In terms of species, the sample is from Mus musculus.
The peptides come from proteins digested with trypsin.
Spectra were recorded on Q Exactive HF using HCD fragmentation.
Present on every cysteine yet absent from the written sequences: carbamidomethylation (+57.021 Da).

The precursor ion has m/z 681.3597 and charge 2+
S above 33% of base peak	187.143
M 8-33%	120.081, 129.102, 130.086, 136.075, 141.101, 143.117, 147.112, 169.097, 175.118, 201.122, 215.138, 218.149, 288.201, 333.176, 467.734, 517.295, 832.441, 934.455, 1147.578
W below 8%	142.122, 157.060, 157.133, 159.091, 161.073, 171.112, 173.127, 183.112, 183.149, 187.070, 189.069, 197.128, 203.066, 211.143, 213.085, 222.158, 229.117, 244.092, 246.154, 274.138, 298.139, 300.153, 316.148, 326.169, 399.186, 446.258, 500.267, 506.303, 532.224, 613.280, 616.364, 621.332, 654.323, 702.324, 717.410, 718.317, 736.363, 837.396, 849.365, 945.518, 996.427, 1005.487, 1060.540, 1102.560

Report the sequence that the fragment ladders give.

Precursor m/z 681.3597 at 2+ works out to 1360.705 Da neutral mass.

y ions read from the C-terminal end; the starting point is water plus a proton (19.018):
y1 147.112: +128.094 = K
y2 218.149: +71.037 = A
y3 333.176: +115.027 = D
y4 446.258: +113.082 = L/I
y5 517.295: +71.037 = A
y6 616.364: +99.069 = V
y7 717.410: +101.046 = T
y8 832.441: +115.031 = D
y9 945.518: +113.077 = L/I
y10 1060.540: +115.022 = D
y11 1147.578: +87.038 = S
MH+ - last y ion: 214.13 = perhaps L/I + T (order unknown)

From these steps alone: <214.13>SDLDTVALDAK. Each L may be isoleucine.

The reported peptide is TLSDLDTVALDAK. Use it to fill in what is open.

TL accounts for the 214.13 gap (calc. 214.132).
The peptide's calculated mass is 1360.709 Da.

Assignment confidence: 0.99
Fragment annotation: {"129.102": "y(1)-H2O", "130.086": "y(1)-NH3", "143.117": "internal VA-CO", "147.112": "y(1)", "171.112": "internal VA", "187.070": "internal DA", "187.143": "a(2)", "197.128": "b(2)-H2O", "201.122": "y(2)-NH3", "203.066": "internal SD", "215.138": "b(2)", "218.149": "y(2)", "229.117": "internal DL", "300.153": "internal ALD", "316.148": "y(3)-NH3", "333.176": "y(3)", "399.186": "b(4)-H2O", "446.258": "y(4)", "500.267": "y(5)-NH3", "517.295": "y(5)", "616.364": "y(6)", "717.410": "y(7)", "832.441": "y(8)", "945.518": "y(9)", "1060.540": "y(10)", "1147.578": "y(11)"}
Likely also present: GMAPAPTDDLFAR, 2+, precursor 681.33. Ions: y(1) 175.118, b(2) 189.069, y(2) 246.154, y(4) 506.303, y(5) 621.332, y(6) 736.363, y(8) 934.455